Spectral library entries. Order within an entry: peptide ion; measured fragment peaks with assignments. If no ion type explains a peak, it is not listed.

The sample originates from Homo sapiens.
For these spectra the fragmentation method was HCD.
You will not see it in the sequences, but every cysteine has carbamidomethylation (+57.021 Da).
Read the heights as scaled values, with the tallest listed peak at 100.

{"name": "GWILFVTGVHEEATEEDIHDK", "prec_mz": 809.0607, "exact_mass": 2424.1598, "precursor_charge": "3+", "msms": {"110.072": [20, "imm(H)"],"120.081": [3, "imm(F)"],"159.092": [8, "imm(W)"],"199.180": [5, "internal IL-CO"],"216.113": [30, "a(2)"],"227.175": [4, "internal IL"],"244.108": [100, "b(2)"],"253.093": [4, "internal HD"],"267.108": [4, "internal HE"],"357.192": [41, "b(3)"],"399.199": [17, "y(3)"],"470.279": [4, "b(4)"],"512.283": [12, "y(4)"],"726.809": [17, "y(12)^2"],"804.863": [17, "y(14)^2"],"855.386": [31, "y(15)^2"],"895.922": [4, "y(16)-H2O^2"],"904.919": [25, "y(16)^2"],"905.419": [32, "y(16)^2 iso1"],"969.438": [4, "y(17)-H2O^2"],"978.455": [41, "y(17)^2"],"986.439": [5, "y(8)"],"1025.984": [8, "y(18)-H2O^2"],"1035.002": [40, "y(18)^2"],"1057.474": [10, "y(9)"],"1091.538": [12, "y(19)^2"],"1186.532": [9, "y(10)"],"1297.546": [7, "y(11)-H2O"],"1315.572": [11, "y(11)"],"1350.695": [15, "b(12)-H2O"],"1452.611": [15, "y(12)"]}}
Match confidence: 99%

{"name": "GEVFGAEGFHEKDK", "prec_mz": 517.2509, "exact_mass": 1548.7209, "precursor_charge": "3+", "msms": {"110.072": [14, "imm(H)"],"120.082": [51, "imm(F)"],"129.067": [10, "internal GA"],"129.103": [58, "y(1)-H2O"],"130.087": [19, "y(1)-NH3"],"147.113": [34, "y(1)"],"159.077": [56, "a(2)"],"187.072": [87, "b(2)"],"205.098": [19, "internal FG"],"219.150": [31, "internal VF-CO"],"247.145": [9, "internal VF"],"262.141": [64, "y(2)"],"276.136": [10, "internal FGA"],"286.141": [22, "b(3)"],"390.237": [9, "y(3)"],"430.719": [11, "y(7)^2"],"486.233": [10, "y(8)-H2O^2"],"495.237": [11, "y(8)^2"],"519.278": [13, "y(4)"],"530.759": [18, "y(9)^2"],"550.266": [19, "y(10)-H2O^2"],"559.270": [96, "y(10)^2"],"623.801": [11, "y(11)-H2O^2"],"632.804": [100, "y(11)^2"],"656.339": [19, "y(5)"],"682.340": [25, "y(12)^2"],"860.430": [33, "y(7)"],"989.470": [20, "y(8)"],"1117.534": [27, "y(10)"]}}
Match confidence: 99%